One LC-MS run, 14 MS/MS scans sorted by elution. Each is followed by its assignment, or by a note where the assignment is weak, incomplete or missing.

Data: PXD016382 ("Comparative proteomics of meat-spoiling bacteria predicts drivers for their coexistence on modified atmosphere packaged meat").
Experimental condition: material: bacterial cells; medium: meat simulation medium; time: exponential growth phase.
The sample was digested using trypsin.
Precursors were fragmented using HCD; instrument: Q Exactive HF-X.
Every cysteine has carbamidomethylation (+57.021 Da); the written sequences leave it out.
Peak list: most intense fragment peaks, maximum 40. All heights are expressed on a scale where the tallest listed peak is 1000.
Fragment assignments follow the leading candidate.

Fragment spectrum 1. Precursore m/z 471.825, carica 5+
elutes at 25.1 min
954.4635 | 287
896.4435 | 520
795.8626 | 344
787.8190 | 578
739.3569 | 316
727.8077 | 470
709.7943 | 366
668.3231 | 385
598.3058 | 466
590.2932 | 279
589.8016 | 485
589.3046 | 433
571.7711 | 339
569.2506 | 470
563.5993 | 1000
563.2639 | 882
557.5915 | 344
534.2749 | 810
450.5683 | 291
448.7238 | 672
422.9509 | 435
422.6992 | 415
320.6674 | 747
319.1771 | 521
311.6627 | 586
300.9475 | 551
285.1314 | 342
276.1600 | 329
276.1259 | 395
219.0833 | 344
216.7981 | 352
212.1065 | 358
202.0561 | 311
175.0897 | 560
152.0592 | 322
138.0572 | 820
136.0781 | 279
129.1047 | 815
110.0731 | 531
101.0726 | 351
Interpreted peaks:
319.1771 y3 +SGR
534.2749 y5 +SQ
896.4435 y8 +PHQ
448.7238 y8++
795.8626 y14++
563.2639 y15+++ +P
569.2506 b5
285.1314 b5++
668.3231 b6 +V
276.1259 b5-H2O++
175.0897 a1
101.0726 immonium Q
110.0731 immonium H
563.5993 y15+++ iso1
Peptide candidates: {"W(ox)ATHGVPNEENAHPHQSQSGR": 0.30, "WATH(ox)GVPNEENAHPHQSQSGR": 0.05}
Positional isomers that this scan does not fully resolve.

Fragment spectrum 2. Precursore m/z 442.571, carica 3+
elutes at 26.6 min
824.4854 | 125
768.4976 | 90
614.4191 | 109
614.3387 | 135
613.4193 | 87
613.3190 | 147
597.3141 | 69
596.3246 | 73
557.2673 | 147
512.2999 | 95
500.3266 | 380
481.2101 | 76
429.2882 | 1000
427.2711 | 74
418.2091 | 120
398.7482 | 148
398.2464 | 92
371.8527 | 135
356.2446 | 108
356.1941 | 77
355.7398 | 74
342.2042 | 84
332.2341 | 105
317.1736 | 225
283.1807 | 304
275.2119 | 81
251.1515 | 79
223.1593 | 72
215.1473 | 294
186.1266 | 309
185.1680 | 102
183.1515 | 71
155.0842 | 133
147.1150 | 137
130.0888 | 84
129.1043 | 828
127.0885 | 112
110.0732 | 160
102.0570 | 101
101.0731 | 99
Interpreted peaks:
418.2091 y3 +NER
317.1736 y5++ +SK
557.2673 y9++
185.1680 a2
110.0732 immonium H
Peptide candidates: {"VLHIN(deam)DSKNER": 0.30}

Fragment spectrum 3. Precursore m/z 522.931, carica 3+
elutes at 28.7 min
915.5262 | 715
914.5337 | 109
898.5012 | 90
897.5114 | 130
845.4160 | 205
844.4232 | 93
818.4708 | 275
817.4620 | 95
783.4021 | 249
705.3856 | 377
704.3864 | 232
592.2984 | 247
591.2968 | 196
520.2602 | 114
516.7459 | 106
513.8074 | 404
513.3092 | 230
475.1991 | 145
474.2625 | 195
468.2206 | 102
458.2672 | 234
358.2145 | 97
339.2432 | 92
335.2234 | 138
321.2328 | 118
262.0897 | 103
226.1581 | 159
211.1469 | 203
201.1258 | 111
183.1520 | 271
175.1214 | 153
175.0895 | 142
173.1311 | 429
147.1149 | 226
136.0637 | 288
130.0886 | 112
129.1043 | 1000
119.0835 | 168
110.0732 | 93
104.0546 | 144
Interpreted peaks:
175.1214 y1 +R
516.7459 y9++
104.0546 immonium M
110.0732 immonium H
Peptide candidates: {"LKEYPHQYSGGMR selected as M+1": 0.40}

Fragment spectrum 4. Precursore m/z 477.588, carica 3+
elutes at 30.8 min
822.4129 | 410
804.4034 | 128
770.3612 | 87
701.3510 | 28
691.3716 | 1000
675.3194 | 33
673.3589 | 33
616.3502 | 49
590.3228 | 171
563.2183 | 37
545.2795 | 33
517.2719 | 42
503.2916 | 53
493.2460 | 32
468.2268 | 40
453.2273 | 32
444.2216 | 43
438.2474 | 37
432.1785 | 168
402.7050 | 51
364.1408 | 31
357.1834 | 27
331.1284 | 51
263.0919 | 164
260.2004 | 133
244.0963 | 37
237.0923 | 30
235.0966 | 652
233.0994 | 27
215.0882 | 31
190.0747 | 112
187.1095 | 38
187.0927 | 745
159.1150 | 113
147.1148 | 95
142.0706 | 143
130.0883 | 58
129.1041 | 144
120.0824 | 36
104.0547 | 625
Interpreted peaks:
493.2460 y8-H2O++
Peptide candidates: {"EALLEAKEENQR selected as M+1": 0.45}

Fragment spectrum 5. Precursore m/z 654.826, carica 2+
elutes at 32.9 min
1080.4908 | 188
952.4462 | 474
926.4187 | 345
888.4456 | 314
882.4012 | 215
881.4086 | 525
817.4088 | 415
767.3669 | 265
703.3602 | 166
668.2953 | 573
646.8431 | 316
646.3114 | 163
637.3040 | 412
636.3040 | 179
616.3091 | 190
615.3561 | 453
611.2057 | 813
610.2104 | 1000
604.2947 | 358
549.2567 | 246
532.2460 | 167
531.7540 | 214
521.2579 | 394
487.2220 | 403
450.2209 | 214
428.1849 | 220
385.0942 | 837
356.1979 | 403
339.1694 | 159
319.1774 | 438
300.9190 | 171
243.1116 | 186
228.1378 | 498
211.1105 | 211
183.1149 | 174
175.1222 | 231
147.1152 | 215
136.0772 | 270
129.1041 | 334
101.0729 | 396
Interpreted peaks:
175.1222 y1 +R
319.1774 y3 +SG
450.2209 y4 +M
521.2579 y5 +A
668.2953 y6 +M(ox)
767.3669 y7 +V
881.4086 y8 +N
952.4462 y9 +A
228.1378 b2 +LN
356.1979 b3 +Q
604.2947 y6-CH4SO
817.4088 y8-CH4SO
888.4456 y9-CH4SO
531.7540 y10-H2O++
532.2460 y10-NH3++
211.1105 b2-NH3
339.1694 b3-NH3
101.0729 immonium Q
Peptide candidates: {"LNQANVM(ox)AMSGR selected as M+1": 0.99}
Matched intensity: 45% | Backbone bonds with an ion: 9 of 11

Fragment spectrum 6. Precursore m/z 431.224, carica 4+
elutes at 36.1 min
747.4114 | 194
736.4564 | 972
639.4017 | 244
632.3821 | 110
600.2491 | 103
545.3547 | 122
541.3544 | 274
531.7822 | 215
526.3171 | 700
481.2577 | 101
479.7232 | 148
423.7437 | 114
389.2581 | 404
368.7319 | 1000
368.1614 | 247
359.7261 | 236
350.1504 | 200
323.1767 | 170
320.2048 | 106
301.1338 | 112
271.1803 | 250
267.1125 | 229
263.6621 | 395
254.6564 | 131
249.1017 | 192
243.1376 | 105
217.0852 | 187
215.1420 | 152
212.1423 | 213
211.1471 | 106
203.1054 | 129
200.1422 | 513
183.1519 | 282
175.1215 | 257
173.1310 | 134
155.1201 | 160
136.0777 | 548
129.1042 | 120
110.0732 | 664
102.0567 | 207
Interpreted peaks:
175.1215 y1 +R
389.2581 y3 +TL
526.3171 y4 +H
263.6621 y4++
639.4017 y5 +L
320.2048 y5++
736.4564 y6 +P
368.7319 y6++
368.1614 b3 +TEH
600.2491 b5 +YS(-h2o)
271.1803 y2-NH3
254.6564 y4-H2O++
359.7261 y6-H2O++
350.1504 b3-H2O
203.1054 a2
183.1519 int PL-CO
211.1471 int PL
215.1420 int TL
249.1017 int EH-H2O
267.1125 int EH
301.1338 int HY
102.0567 immonium E
110.0732 immonium H
136.0777 immonium Y
Peptide candidates: {"TEHYS(-h2o)EGTVPLHTLR": 0.15, "TEHYSEGT(-h2o)VPLHTLR": 0.15, "TEHYSE(-h2o)GTVPLHTLR": 0.05}
Positional isomers that this scan does not fully resolve.

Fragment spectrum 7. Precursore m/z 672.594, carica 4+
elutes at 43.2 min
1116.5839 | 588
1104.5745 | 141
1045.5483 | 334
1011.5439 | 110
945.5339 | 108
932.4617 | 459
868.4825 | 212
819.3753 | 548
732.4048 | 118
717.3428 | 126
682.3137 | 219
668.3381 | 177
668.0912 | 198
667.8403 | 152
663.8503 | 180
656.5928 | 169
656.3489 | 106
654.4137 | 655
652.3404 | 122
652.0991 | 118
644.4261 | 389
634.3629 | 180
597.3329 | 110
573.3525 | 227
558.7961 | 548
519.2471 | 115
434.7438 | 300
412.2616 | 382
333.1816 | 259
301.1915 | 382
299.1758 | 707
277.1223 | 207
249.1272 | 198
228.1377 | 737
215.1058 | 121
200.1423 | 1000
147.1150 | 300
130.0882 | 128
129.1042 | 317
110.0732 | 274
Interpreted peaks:
147.1150 y1 +K
301.1915 y3 +PG
634.3629 y6 +YGL
868.4825 y8 +PH
434.7438 y8++
597.3329 y11++ +PEV
277.1223 b2 +EF
129.1042 y1-H2O
130.0882 y1-NH3
249.1272 a2
667.8403 prec-H2O++++
668.0912 prec-NH3++++
110.0732 immonium H
668.3381 prec-NH3++++ iso1
Peptide candidates: {"EFIGHGIGPTM(ox)HEAPEVPHYGLPGK selected as M+1": 0.50}

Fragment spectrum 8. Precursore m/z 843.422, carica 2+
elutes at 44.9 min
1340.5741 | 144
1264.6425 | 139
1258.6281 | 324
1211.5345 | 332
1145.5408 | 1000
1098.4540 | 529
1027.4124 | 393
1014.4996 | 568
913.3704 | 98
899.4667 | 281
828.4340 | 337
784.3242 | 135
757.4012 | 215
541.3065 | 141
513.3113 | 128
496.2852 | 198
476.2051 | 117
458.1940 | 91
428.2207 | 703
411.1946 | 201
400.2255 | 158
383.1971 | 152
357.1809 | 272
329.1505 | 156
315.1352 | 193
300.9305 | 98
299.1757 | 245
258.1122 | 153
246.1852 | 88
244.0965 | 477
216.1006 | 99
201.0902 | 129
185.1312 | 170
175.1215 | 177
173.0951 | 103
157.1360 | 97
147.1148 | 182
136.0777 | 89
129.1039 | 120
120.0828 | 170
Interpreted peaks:
147.1148 y1 +K
246.1852 y2 +V
757.4012 y8
828.4340 y9 +A
899.4667 y10 +A
1014.4996 y11 +D
1145.5408 y12 +M
1258.6281 y13 +I
185.1312 b2 +LA
299.1757 b3 +N
428.2207 b4 +E
541.3065 b5 +I
129.1039 y1-H2O
411.1946 b4-NH3
157.1360 a2
400.2255 a4
513.3113 a5
216.1006 int NE-CO
244.0965 int NE
258.1122 int DAA
315.1352 int ANE
357.1809 int NEI
Peptide candidates: {"LANEIMDAANN(-nh3)TGAAVK": 0.35, "LANEIMDAAN(-nh3)NTGAAVK": 0.35}
Positional isomers that this scan does not fully resolve.

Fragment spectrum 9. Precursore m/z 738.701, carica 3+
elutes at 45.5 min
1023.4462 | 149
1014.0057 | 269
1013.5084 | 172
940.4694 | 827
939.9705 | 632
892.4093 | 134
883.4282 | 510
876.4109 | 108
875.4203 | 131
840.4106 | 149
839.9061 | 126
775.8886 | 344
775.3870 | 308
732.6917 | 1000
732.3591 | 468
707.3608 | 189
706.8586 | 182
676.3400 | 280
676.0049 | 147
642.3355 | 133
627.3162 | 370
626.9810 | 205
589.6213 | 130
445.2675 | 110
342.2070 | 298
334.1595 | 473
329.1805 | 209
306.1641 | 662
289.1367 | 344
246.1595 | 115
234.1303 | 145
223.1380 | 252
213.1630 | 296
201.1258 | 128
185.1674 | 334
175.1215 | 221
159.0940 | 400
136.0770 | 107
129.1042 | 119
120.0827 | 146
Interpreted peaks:
175.1215 y1 +R
445.2675 y3 +NR
223.1380 y3++
329.1805 y5++ +PD
642.3355 y11++
706.8586 y12++ +E
775.3870 y13++ +H
839.9061 y14++ +E
883.4282 y15++ +S
939.9705 y16++ +L
626.9810 y16+++
1013.5084 y17++ +F
676.0049 y17+++
334.1595 b2 +WF
676.3400 b11-H2O++
306.1641 a2
732.3591 prec-NH3+++
201.1258 int LS
120.0827 immonium F
159.0940 immonium W
627.3162 y16+++ iso1
707.3608 y12++ iso1
732.6917 prec-NH3+++ iso1
775.8886 y13++ iso1
840.4106 y14++ iso1
940.4694 y16++ iso1
1014.0057 y17++ iso1
Peptide candidates: {"WFLSEHEINVNGEPDNRR selected as M+2": 0.99}
Matched intensity: 79% | Backbone bonds with an ion: 10 of 17

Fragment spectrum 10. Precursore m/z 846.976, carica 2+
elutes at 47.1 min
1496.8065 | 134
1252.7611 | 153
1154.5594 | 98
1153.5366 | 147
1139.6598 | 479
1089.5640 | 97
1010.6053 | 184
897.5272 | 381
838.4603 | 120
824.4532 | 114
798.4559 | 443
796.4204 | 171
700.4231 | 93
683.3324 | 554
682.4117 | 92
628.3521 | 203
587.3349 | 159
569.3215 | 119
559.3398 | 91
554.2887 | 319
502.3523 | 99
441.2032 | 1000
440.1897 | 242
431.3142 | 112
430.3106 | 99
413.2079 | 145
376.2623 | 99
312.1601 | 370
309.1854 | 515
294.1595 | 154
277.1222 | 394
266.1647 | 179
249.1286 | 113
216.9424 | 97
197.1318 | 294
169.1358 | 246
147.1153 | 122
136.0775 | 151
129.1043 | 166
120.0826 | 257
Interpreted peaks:
147.1153 y1 +K
376.2623 y3 +TK
628.3521 y5 +HD
798.4559 y7 +GI
897.5272 y8 +V
1010.6053 y9 +I
1139.6598 y10 +E
1252.7611 y11 +I
1496.8065 y13 +DE
197.1318 b2 +(+26)-VA
312.1601 b3 +D
441.2032 b4 +E
554.2887 b5 +I
683.3324 b6 +E
796.4204 b7 +I
129.1043 y1-H2O
169.1358 a2
413.2079 a4
838.4603 prec-NH3++
Peptide candidates: {"(+26)-VADEIEIVGIHDTKK": 0.90}
Matched intensity: 62% | Backbone bonds with an ion: 10 of 14

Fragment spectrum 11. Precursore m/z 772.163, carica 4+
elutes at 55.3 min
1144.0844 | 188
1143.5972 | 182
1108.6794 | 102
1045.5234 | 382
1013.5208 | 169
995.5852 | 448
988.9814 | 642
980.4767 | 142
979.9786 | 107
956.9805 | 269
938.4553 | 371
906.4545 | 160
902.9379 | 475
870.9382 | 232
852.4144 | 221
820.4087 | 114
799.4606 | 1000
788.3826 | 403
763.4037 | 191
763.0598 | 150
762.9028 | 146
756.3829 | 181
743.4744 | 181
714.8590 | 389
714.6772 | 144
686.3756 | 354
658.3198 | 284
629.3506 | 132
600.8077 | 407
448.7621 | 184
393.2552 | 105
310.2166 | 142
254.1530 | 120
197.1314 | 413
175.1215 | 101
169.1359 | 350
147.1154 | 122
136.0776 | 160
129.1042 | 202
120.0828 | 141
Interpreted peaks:
175.1215 y1 +R
600.8077 y10++
658.3198 y11++ +D
714.8590 y12++ +L
788.3826 y13++ +M(ox)
852.4144 y14++ +Q
902.9379 y15++ +T
938.4553 y16++ +A
988.9814 y17++ +T
1045.5234 y18++ +I
629.3506 b5
686.3756 b6 +G
799.4606 b7 +L
448.7621 b8++ +P
995.5852 b9 +V
1108.6794 b10 +I
756.3829 y13-CH4SO++
820.4087 y14-CH4SO++
870.9382 y15-CH4SO++
906.4545 y16-CH4SO++
956.9805 y17-CH4SO++
979.9786 y17-H2O++
980.4767 y17-NH3++
1013.5208 y18-CH4SO++
169.1359 int PV-CO
197.1314 int PV
310.2166 int LPV
Peptide candidates: {"KCNLLGLPVITATQM(ox)LDSMQNNPRPTR selected as M+1": 0.99}
Matched intensity: 80% | Backbone bonds with an ion: 14 of 26

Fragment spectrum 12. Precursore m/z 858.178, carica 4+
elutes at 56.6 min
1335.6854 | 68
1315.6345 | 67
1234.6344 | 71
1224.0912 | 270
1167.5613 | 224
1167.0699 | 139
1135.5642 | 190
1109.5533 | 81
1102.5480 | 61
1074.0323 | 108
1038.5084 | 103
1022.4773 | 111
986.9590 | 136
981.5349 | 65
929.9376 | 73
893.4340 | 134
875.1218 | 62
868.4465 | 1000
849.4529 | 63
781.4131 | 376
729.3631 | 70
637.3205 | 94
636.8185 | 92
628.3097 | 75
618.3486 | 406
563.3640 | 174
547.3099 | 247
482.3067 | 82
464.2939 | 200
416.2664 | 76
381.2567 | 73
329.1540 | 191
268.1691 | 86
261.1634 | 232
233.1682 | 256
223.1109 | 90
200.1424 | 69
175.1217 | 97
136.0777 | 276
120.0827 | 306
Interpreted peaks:
175.1217 y1 +R
416.2664 y3 +QL
547.3099 y4 +M
618.3486 y5 +A
781.4131 y6 +Y
868.4465 y7 +S
981.5349 y8 +I
261.1634 b2 +IF
1038.5084 b17++
1074.0323 b18++ +A
1109.5533 b19++ +A
1167.0699 b20++ +D
1224.0912 b21++ +N
1315.6345 b23-NH3++
233.1682 a2
120.0827 immonium F
136.0777 immonium Y
Peptide candidates: {"IFVDPHIDYFTANRQEEAADNISYAMQLR selected as M+2": 0.90}
Matched intensity: 62% | Backbone bonds with an ion: 12 of 28

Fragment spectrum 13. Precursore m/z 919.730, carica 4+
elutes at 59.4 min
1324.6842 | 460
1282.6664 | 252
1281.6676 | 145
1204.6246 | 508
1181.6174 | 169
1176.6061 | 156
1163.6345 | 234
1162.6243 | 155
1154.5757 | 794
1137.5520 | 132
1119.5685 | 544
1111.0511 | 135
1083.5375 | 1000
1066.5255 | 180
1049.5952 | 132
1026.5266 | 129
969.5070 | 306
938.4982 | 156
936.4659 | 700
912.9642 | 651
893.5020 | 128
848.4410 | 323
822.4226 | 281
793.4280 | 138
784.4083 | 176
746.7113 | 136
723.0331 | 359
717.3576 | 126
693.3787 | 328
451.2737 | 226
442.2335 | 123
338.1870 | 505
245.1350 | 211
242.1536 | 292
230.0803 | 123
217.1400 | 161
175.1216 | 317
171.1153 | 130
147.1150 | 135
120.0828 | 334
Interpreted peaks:
175.1216 y1 +R
338.1870 y2 +Y
451.2737 y3 +I
693.3787 y5 +NQ
822.4226 y6 +E
936.4659 y7 +N
1083.5375 y8 +F
1154.5757 y9 +A
1324.6842 y11 +GL
245.1350 b2 +LM
784.4083 b14++
848.4410 b15++ +Q
912.9642 b16++ +E
969.5070 b17++ +L
1026.5266 b18++ +N
723.0331 b19+++ +D
1119.5685 b20++ +A
746.7113 b20+++
1204.6246 b22++ +LG
1137.5520 y9-NH3
1111.0511 b20-NH3++
217.1400 a2
171.1153 int LG
230.0803 int ND
242.1536 int QI
442.2335 int AQEL
120.0828 immonium F
Peptide candidates: {"LMIEKPFGHNLESAQELNDALGLAFNENQIYR selected as M+1": 0.99}
Matched intensity: 82% | Backbone bonds with an ion: 18 of 31

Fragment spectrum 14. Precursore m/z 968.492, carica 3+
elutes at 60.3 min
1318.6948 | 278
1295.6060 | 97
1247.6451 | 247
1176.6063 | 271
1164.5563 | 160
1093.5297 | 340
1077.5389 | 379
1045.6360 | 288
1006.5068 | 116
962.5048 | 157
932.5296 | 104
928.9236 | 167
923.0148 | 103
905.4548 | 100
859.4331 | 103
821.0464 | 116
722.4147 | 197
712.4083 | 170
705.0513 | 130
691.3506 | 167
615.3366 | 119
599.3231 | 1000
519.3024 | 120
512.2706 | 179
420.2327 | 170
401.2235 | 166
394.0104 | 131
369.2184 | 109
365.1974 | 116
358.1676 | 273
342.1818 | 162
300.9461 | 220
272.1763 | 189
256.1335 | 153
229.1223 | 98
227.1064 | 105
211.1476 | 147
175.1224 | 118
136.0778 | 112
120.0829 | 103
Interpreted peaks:
420.2327 y3 +SWK
519.3024 y4 +V
691.3506 y6 +GD
905.4548 y8 +DV
1006.5068 y9 +T
1093.5297 y10 +S
1164.5563 y11 +A
1295.6060 y12 +M
928.9236 y17++
365.1974 b3 +INH
512.2706 b4 +F
722.4147 b6 +PI
932.5296 b8 +PL
1045.6360 b9 +L
401.2235 b7-H2O++
120.0829 immonium F
Peptide candidates: {"INHFPIPLLPESTM(ox)MASTDVGDVSWK selected as M+2": 0.80, "INHFPIPLLPESTMM(ox)ASTDVGDVSWK selected as M+2": 0.05}
Positional isomers that this scan does not fully resolve.